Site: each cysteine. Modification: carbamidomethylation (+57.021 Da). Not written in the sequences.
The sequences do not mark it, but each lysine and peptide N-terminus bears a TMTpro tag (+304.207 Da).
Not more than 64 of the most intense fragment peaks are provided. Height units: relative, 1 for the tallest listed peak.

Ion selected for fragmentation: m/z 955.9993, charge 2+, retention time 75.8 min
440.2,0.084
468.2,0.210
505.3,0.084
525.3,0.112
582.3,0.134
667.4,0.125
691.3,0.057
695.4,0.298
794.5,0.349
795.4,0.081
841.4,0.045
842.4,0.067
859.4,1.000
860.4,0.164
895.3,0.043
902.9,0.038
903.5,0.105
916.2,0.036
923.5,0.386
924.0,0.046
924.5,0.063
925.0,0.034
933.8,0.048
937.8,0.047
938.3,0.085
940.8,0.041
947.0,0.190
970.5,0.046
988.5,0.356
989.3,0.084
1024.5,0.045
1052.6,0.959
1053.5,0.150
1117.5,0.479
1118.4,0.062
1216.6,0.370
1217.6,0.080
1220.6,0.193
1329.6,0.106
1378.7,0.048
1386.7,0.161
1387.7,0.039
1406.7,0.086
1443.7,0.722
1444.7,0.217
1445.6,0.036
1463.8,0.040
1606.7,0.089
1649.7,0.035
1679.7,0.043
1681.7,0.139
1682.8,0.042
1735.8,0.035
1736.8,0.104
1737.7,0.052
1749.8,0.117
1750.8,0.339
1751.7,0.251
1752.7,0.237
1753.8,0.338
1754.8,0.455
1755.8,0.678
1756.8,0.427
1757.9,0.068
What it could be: {"YGGLVEEPAWGSVSR": 0.99}
PTMs: only the fixed ones; Molecular formula: C80[13C]7H132N20[15N]2O26; Precursor mass error: -1.0 ppm; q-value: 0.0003; Protein: alpha-L-fucosidase (KY5_6569, A0A291QJ84); Protein positions: 375-389; Taxon: Streptomyces formicae; Residues the ladder does not order: P8-A9, S12-V13
Peak assignments:
440.2: a1
468.2: b1
505.3: y5
525.3: b2
582.3: b3
667.4: a4
691.3: y6
695.4: b4
794.5: b5
795.4: b5 isotope
841.4: y8-H2O
842.4: y8-NH3
859.4: y8
860.4: y8 isotope
923.5: b6
947.0: parent-H2O 2+
970.5: y9-H2O
988.5: y9
989.3: y9 isotope
1024.5: a7
1052.6: b7
1053.5: b7 isotope
1117.5: y10
1118.4: y10 isotope
1216.6: y11
1217.6: y11 isotope
1220.6: b9
1329.6: y12
1378.7: a10
1386.7: y13
1387.7: y13 isotope
1406.7: b10
1443.7: y14
1444.7: y14 isotope
1463.8: b11
1649.7: b13
1736.8: b14
1737.7: b14 isotope

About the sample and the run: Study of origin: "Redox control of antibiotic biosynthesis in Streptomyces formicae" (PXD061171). The biological material was derived from Streptomyces formicae. Sample details: material: whole-cell biomass; medium: SFM agar; time: 5 days growth. Cleaved with trypsin. Which instrument and fragmentation? Orbitrap Eclipse and CID. Fragment m/z values are accurate only to about 0.5.